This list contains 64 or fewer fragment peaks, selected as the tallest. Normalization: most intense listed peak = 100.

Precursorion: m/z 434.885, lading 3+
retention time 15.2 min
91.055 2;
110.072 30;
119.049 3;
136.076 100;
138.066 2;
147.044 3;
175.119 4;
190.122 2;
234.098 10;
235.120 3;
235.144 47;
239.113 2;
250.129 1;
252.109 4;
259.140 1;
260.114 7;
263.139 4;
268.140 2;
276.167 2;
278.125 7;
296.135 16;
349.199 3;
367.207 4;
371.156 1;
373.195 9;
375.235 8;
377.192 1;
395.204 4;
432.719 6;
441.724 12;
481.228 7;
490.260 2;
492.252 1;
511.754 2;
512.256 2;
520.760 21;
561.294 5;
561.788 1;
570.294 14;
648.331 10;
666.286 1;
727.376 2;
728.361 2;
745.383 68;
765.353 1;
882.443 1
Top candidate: YVGTHPSADVTR
Confidence: firm
Mods: none | Elemental formula: C56H87N17O19 | Calculated mass: 1301.6364 Da | Backbone bonds with an ion: 11 of 11 | Organism: Paracoccus denitrificans | Order taken from the database: none
What each peak is: immonium H = 110.072 | immonium Y = 136.076 | y1 = 175.119 | HP internal = 235.120 | a2 = 235.144 | TH internal = 239.113 | y2-NH3 = 259.140 | b2 = 263.139 | y2 = 276.167 | GTH-H2O internal = 278.125 | GTH internal = 296.135 | PSAD internal = 371.156 | y7++ = 373.195 | y3 = 375.235 | VGTH internal = 395.204 | y8-H2O++ = 432.719 | y8++ = 441.724 | y4 = 490.260 | y9++ = 492.252 | y10-H2O++ = 511.754 | y10-H2O++ isotope = 512.256 | y10++ = 520.760 | y5 = 561.294 | y11++ = 570.294 | y6 = 648.331 | y7-H2O = 727.376 | y7-NH3 = 728.361 | y7 = 745.383 | y8 = 882.443

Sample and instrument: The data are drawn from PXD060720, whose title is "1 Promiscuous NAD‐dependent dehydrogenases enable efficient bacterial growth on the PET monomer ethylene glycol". The specimen is from Paracoccus denitrificans SD1. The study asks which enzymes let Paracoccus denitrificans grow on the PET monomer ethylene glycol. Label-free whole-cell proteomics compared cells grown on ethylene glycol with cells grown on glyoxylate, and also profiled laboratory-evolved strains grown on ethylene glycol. Experimental condition: material: cells. Digest: trypsin. The peptide ions were fragmented by HCD; the mass spectrometer was Orbitrap Exploris 480.